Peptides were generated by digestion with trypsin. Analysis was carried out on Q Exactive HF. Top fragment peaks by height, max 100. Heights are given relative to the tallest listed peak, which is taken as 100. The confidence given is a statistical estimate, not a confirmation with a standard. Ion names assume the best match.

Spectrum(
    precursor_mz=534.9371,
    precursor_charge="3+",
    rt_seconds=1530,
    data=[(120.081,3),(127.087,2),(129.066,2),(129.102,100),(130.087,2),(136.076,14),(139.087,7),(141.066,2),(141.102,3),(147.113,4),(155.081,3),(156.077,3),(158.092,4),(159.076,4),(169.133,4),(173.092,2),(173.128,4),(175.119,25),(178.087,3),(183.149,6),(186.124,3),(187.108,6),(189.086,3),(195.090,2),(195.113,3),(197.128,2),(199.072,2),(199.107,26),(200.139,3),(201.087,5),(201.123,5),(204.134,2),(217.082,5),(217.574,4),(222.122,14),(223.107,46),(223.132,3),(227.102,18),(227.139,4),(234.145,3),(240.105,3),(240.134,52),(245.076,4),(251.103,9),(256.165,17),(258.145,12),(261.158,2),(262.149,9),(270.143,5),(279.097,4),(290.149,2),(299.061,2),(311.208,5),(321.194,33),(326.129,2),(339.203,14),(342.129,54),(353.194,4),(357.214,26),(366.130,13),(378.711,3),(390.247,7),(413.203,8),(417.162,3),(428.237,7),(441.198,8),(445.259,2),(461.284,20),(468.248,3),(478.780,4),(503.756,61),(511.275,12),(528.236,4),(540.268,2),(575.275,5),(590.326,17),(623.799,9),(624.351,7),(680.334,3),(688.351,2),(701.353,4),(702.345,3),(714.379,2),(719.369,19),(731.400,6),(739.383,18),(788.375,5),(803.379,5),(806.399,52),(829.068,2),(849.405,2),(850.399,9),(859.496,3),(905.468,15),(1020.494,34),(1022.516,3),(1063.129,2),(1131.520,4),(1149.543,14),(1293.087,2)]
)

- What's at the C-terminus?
  R, arginine.

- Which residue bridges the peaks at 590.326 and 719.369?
  Delta = 129.043; match: glutamate (E) (residue mass 129.043).

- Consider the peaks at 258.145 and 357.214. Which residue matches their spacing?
  It works out to 99.069, which fits valine (V) (residue mass 99.068).

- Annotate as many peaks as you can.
  175.119,y1 +R
262.149,y2 +S
390.247,y3 +K
461.284,y4 +A
590.326,y5 +E
719.369,y6 +E
806.399,y7 +S
905.468,y8 +V
1020.494,y9 +D
1149.543,y10 +E
575.275,y10^2
623.799,y11^2 +P
258.145,b2 +EK
357.214,b3 +V
158.092,y1-17
701.353,y6-18
702.345,y6-17
1131.520,y10-18
240.134,b2-18
339.203,b3-18
342.129,int PED
417.162,int SEEA
441.198,int VPED

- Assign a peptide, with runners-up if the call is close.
  EKVPEDVSEEAKSR - confident

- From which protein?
  Uncharacterized protein (ALT_5700, A0AAN4PKM3, Aspergillus lentulus), residues 251 to 264; number of other genes with the same peptide: 1.

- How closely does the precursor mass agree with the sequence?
  From the calculated m/z, 534.9372, an error of -0.1 ppm follows.